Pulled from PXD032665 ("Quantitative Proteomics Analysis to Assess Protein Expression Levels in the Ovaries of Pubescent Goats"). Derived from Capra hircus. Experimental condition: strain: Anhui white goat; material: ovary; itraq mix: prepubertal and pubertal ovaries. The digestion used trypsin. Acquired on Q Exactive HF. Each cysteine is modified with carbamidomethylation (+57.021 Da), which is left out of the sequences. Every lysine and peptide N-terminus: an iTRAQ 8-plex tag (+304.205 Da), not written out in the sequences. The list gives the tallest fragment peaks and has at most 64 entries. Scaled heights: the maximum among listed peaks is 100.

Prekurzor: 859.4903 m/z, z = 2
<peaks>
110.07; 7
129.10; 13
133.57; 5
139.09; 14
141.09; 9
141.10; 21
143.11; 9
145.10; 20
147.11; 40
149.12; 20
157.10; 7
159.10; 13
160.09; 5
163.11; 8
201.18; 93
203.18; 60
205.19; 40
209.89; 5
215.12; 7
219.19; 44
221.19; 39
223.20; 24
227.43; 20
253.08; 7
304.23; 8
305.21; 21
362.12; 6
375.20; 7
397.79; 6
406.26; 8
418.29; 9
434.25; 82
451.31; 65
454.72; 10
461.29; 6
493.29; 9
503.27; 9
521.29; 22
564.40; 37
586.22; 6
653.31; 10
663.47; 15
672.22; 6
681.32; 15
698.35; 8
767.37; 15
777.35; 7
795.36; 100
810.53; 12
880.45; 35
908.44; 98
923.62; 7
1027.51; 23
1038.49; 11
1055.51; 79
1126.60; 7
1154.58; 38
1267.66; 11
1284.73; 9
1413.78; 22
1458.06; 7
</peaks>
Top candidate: ESCNLFVLK
Certainty: 99%
Not ruled out: none found
Modifications: only the fixed ones
Theoretical neutral mass: 1716.9694 Da
Mass error: -2.0 ppm
Intensity explained: 53%
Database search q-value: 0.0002
Neutral mass: 1716.966 Da
Peak labels:
<peaks>
110.07; 7 none
129.10; 13 none
133.57; 5 none
139.09; 14 none
141.09; 9 none
141.10; 21 none
143.11; 9 none
145.10; 20 none
147.11; 40 none
149.12; 20 none
157.10; 7 none
159.10; 13 none
160.09; 5 none
163.11; 8 none
201.18; 93 none
203.18; 60 none
205.19; 40 none
209.89; 5 none
215.12; 7 none
219.19; 44 none
221.19; 39 none
223.20; 24 none
227.43; 20 none
253.08; 7 none
304.23; 8 none
305.21; 21 tag ion
362.12; 6 none
375.20; 7 internal NLF
397.79; 6 none
406.26; 8 a1
418.29; 9 none
434.25; 82 b1
451.31; 65 y1
454.72; 10 none
461.29; 6 none
493.29; 9 a2
503.27; 9 b2-H2O
521.29; 22 b2
564.40; 37 y2
586.22; 6 none
653.31; 10 none
663.47; 15 y3
672.22; 6 none
681.32; 15 b3
698.35; 8 none
767.37; 15 a4
777.35; 7 b4-H2O
795.36; 100 b4
810.53; 12 y4
880.45; 35 a5
908.44; 98 b5
923.62; 7 y5
1027.51; 23 a6
1038.49; 11 b6-NH3
1055.51; 79 b6
1126.60; 7 none
1154.58; 38 b7
1267.66; 11 b8
1284.73; 9 y8
1413.78; 22 none
1458.06; 7 none
</peaks>